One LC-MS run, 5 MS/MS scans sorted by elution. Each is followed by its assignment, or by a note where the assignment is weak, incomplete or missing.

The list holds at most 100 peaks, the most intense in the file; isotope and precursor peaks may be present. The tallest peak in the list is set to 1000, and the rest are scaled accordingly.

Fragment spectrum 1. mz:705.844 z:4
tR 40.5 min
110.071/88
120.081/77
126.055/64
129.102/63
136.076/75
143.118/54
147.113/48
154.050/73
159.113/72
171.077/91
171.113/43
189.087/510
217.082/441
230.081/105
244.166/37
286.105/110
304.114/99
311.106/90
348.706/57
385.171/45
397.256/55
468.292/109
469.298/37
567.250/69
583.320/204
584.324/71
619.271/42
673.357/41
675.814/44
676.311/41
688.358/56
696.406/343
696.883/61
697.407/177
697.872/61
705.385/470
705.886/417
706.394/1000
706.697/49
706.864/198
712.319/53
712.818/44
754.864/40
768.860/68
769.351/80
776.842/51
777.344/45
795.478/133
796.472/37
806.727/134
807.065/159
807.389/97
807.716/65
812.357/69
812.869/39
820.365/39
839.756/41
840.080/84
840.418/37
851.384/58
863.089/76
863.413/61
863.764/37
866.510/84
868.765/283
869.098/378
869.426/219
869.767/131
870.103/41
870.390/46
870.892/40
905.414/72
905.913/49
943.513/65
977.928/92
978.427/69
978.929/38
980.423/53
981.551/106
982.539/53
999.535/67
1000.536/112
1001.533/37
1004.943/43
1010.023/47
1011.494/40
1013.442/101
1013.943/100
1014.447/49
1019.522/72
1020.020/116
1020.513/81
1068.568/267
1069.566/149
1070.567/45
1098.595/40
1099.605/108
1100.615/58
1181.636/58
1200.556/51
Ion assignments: 189.087 (a2); 217.082 (b2); 869.098 (y24^3 isotope); 696.406 (y6); 868.765 (y24^3); 1068.568 (y10); 869.426 (y24^3 2nd isotope); 583.320 (y5); 697.407 (y6 isotope); 807.065 (y22^3 isotope); 1069.566 (y10 isotope); 806.727 (y22^3); 795.478 (y7); 869.767 (y24^3 3rd isotope); 1020.020 (y18^2 isotope); 286.105 (b3-H2O); 468.292 (y4); 981.551 (y9); 1013.442 (b19^2); 1013.943 (b19^2 isotope); 304.114 (b3); 977.928 (b18^2); 110.071 (imm. H); 866.510 (y8); 1019.522 (y18^2); 584.324 (y5 isotope); 978.427 (b18^2 isotope); 129.102 (y1-H2O); 1181.636 (y11); 348.706 (y6^2); 397.256 (y3); 143.118 (int. AV-CO); 1014.447 (b19^2 2nd isotope); 147.113 (y1); 1070.567 (y10 2nd isotope); 385.171 (b4-H2O); 171.113 (int. AV); 839.756 (y23^3); 820.365 (b15^2); 978.929 (b18^2 2nd isotope); 469.298 (y4 isotope)
Assignment: SESVGEGHPDKIC(+57.02)DQISDAVLDAHLK (99%)
Modified residues: carbamidomethylation on C13; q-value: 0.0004; Specificity: one end was not made by the enzyme

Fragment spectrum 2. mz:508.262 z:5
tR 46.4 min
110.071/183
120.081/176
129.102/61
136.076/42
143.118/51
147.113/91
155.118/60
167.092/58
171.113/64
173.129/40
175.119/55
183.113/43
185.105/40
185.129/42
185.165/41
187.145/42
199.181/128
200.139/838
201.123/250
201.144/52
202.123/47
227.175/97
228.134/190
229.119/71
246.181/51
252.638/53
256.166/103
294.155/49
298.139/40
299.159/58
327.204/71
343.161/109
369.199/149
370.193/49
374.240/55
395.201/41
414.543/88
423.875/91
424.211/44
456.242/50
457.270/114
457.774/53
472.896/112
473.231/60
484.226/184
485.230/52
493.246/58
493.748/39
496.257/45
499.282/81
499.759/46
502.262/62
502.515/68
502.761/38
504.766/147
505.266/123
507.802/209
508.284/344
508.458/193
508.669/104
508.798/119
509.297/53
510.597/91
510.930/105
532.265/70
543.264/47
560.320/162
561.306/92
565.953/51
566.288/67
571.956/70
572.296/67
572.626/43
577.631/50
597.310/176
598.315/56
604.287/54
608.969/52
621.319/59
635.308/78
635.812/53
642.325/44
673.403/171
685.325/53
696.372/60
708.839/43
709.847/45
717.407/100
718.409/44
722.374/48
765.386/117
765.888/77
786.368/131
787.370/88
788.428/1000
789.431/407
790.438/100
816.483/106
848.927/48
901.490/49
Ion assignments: 484.226 (y4); 110.071 (imm. H); 120.081 (imm. F); 597.310 (y5); 369.199 (y3); 504.766 (y9^2); 505.266 (y9^2 isotope); 765.386 (b12^2); 472.896 (b11^3); 510.930 (b12^3 isotope); 561.306 (y10^2); 423.875 (b10^3); 510.597 (b12^3); 635.308 (b10^2); 765.888 (b12^2 isotope); 532.265 (b4); 571.956 (b14^3); 572.296 (b14^3 isotope); 473.231 (b11^3 isotope); 696.372 (y6); 167.092 (a1); 493.246 (b8^2); 299.159 (y5^2); 598.315 (y5 isotope); 175.119 (y1); 635.812 (b10^2 isotope); 485.230 (y4 isotope); 456.242 (y8^2); 294.155 (b2); 848.927 (b14-NH3^2); 496.257 (y9-NH3^2); 424.211 (b10^3 isotope); 572.626 (b14^3 2nd isotope); 708.839 (b11^2); 395.201 (b3); 185.105 (y3^2); 493.748 (b8^2 isotope)
Assignment: (+57.02)-HVTHPDIQFHFLPSQVIDHGR (45%) / H(+57.02)VTHPDIQFHFLPSQVIDHGR (25%)
The peaks do not settle the modification site.

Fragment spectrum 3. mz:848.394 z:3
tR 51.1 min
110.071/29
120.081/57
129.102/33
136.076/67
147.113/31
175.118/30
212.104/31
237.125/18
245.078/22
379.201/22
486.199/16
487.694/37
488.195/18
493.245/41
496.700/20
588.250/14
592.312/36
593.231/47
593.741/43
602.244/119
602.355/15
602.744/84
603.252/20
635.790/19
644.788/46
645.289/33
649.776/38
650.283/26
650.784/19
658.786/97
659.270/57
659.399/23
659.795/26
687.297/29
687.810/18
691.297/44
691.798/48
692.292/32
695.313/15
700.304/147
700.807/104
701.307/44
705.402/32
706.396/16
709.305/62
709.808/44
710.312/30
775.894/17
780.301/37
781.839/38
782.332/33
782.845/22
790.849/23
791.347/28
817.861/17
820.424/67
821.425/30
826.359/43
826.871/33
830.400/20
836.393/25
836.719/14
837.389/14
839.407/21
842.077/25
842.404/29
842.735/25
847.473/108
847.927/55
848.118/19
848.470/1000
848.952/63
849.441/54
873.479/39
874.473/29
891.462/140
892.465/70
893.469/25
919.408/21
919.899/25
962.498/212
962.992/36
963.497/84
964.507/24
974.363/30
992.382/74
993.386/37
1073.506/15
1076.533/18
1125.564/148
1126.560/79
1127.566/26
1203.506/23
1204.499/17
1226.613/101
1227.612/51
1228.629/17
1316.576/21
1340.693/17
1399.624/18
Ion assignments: 962.498 (y9); 1125.564 (y10); 700.304 (b13-H2O^2); 891.462 (y8); 602.244 (b11^2); 700.807 (b13-H2O^2 isotope); 1226.613 (y11); 658.786 (b12^2); 602.744 (b11^2 isotope); 963.497 (y9 isotope); 1126.560 (y10 isotope); 992.382 (b9); 892.465 (y8 isotope); 820.424 (y7); 136.076 (imm. Y); 709.305 (b13^2); 120.081 (imm. F); 1227.612 (y11 isotope); 593.231 (b11-H2O^2); 701.307 (b13-H2O^2 2nd isotope); 709.808 (b13^2 isotope); 826.359 (b15^2); 593.741 (b11-NH3^2); 493.245 (y4); 781.839 (b14-H2O^2); 649.776 (b12-H2O^2); 993.386 (b9 isotope); 780.301 (b7); 487.694 (b9-H2O^2); 592.312 (y5); 129.102 (y1-H2O); 705.402 (y6); 212.104 (int. PN); 147.113 (y1); 974.363 (b9-H2O); 710.312 (b13^2 2nd isotope); 821.425 (y7 isotope); 110.071 (imm. H); 791.347 (b14^2 isotope); 650.283 (b12-H2O^2 isotope); 1127.566 (y10 2nd isotope); 893.469 (y8 2nd isotope); 964.507 (y9 2nd isotope); 790.849 (b14^2); 1203.506 (b11); 245.078 (b2); 379.201 (y3); 919.408 (b17^2); 1316.576 (b12); 496.700 (b9^2); 650.784 (b12-H2O^2 2nd isotope); 488.195 (b9-H2O^2 isotope); 1399.624 (b13-H2O); 775.894 (y14^2); 817.861 (b15-NH3^2); 1204.499 (b11 isotope); 1073.506 (b20-H2O^2)
Assignment: EDFGGHHPDPNLTYAADLVNTMK picked at isotope +1 (99%)
Modified residues: none; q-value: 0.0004

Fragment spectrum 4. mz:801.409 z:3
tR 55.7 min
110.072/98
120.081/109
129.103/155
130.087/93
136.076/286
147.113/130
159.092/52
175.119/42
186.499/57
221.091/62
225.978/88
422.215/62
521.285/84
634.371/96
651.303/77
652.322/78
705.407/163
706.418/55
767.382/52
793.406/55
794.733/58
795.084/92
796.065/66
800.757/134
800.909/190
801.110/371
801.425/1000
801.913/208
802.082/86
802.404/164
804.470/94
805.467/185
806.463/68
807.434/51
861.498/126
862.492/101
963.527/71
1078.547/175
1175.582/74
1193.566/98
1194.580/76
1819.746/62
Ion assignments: 136.076 (imm. Y); 805.467 (y6); 1078.547 (y9); 705.407 (b7); 129.103 (y1-H2O); 147.113 (y1); 861.498 (b9); 1193.566 (y10); 110.072 (imm. H); 634.371 (b6); 804.470 (b8); 130.087 (y1-NH3); 521.285 (b5); 652.322 (y11-H2O^2); 1194.580 (y10 isotope); 1175.582 (y10-H2O); 963.527 (y8); 806.463 (y6 isotope); 221.091 (int. GY); 422.215 (b4); 159.092 (imm. W)
Assignment: VNHAVLAVGYGQDN(+0.98)GTPYWIVK (90%)
Modified residues: deamidation on N14

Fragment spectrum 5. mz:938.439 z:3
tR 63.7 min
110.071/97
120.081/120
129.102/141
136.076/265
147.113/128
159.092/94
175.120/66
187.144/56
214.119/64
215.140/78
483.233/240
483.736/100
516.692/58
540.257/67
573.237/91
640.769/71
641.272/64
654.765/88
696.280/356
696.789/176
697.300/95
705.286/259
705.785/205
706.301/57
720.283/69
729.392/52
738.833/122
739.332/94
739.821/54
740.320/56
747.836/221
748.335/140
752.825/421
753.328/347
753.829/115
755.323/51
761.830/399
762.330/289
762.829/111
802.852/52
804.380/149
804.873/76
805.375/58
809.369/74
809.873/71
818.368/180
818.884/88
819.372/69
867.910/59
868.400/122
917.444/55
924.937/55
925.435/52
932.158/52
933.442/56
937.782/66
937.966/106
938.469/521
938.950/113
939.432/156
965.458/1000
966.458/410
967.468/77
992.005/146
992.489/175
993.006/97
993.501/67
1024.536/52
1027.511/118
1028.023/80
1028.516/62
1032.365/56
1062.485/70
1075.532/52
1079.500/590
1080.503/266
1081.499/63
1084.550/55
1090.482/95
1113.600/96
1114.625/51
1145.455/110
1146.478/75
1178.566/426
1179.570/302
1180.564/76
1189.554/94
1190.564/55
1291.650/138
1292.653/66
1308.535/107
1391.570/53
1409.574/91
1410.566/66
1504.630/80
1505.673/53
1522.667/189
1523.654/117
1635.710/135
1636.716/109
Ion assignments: 965.458 (y8); 1079.500 (y9); 1178.566 (y10); 752.825 (b12-H2O^2); 966.458 (y8 isotope); 761.830 (b12^2); 696.280 (b11-H2O^2); 753.328 (b12-H2O^2 isotope); 1179.570 (y10 isotope); 762.330 (b12^2 isotope); 1080.503 (y9 isotope); 136.076 (imm. Y); 705.286 (b11^2); 483.233 (y8^2); 705.785 (b11^2 isotope); 1522.667 (b12); 818.368 (b13^2); 129.102 (y1-H2O); 1291.650 (y11); 1635.710 (b13); 147.113 (y1); 868.400 (y7); 753.829 (b12-H2O^2 2nd isotope); 762.829 (b12^2 2nd isotope); 1145.455 (b9); 1636.716 (b13 isotope); 1308.535 (b10); 483.736 (y8^2 isotope); 110.071 (imm. H); 573.237 (b9^2); 1409.574 (b11); 654.765 (b10^2); 1504.630 (b12-H2O); 215.140 (int. TL); 967.468 (y8 2nd isotope); 1180.564 (y10 2nd isotope); 809.369 (b13-H2O^2); 809.873 (b13-H2O^2 isotope); 1062.485 (y9-NH3); 720.283 (int. PDNTYE); 540.257 (y9^2); 1410.566 (b11 isotope); 1292.653 (y11 isotope); 214.119 (int. VN); 1081.499 (y9 2nd isotope); 867.910 (b14^2); 516.692 (b8^2); 1032.365 (b8); 187.144 (int. TL-CO); 924.937 (b15^2); 1391.570 (b11-H2O); 925.435 (b15^2 isotope)
Assignment: C(+39.99)KDDEYTHLYTLIVNPDNTYEVK (75%)

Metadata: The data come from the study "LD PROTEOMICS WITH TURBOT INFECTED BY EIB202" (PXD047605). The specimen is from Scophthalmus maximus. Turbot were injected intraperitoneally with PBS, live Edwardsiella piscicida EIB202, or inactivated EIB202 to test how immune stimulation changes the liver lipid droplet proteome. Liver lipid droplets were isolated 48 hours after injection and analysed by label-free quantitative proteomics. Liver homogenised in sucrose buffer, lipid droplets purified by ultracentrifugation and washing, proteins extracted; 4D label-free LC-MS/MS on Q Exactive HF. Sample conditions: material: liver lipid droplets; time: 48 hours post-injection; treatment: PBS injection (control). Cleaved with trypsin. Instrument = Q Exactive HF; fragmentation = HCD.